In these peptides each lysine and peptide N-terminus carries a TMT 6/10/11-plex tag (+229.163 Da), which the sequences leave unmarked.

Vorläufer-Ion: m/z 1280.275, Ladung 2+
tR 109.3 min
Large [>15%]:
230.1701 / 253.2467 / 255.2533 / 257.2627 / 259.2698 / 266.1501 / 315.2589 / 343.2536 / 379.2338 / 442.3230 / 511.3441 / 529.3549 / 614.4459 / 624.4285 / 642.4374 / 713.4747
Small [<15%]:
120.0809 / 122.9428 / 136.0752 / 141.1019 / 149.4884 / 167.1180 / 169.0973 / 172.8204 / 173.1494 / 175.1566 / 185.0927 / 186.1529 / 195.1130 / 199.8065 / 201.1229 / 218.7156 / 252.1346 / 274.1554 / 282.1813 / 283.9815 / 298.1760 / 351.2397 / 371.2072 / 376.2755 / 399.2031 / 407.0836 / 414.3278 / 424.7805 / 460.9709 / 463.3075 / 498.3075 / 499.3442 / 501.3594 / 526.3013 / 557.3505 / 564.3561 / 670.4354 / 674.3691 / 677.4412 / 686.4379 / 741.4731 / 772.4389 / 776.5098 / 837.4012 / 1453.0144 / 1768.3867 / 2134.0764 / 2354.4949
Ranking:
#1 IVSIAPPGFPPAIFFVLTSK, 0.99
Chemical formula: C121[13C]8H201N23[15N]2O28
Monoisotopic mass: 2558.5282 Da
Share of listed intensity explained: 65%
Order not fixed by the main ion series: P6-F15
Marked peaks: 529.3549 b(3) | 230.1701 tag ion | 713.4747 b(5) | 343.2536 b(1) | 642.4374 b(4) | 442.3230 b(2) | 624.4285 b(4)-H2O | 379.2338 IAPP internal | 614.4459 a(4) | 511.3441 b(3)-H2O | 315.2589 a(1) | 266.1501 APP internal | 399.2031 PPGF internal | 463.3075 y(2) | 677.4412 y(4) | 501.3594 a(3) | 526.3013 PPAIF internal | 776.5098 y(5) | 376.2755 y(1) | 414.3278 a(2) | 169.0973 AP internal | 564.3561 y(3) | 120.0809 imm F | 252.1346 PPG internal | 282.1813 IAP internal | 167.1180 PP-CO internal | 141.1019 AP-CO internal | 195.1130 PP internal | 201.1229 SI internal

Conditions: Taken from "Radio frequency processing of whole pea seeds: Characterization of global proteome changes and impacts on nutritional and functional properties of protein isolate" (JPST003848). Organism(s): Lathyrus oleraceus subsp. oleraceus. The sample: material: seed protein isolate. enzyme=trypsin. Instrument = Q Exactive.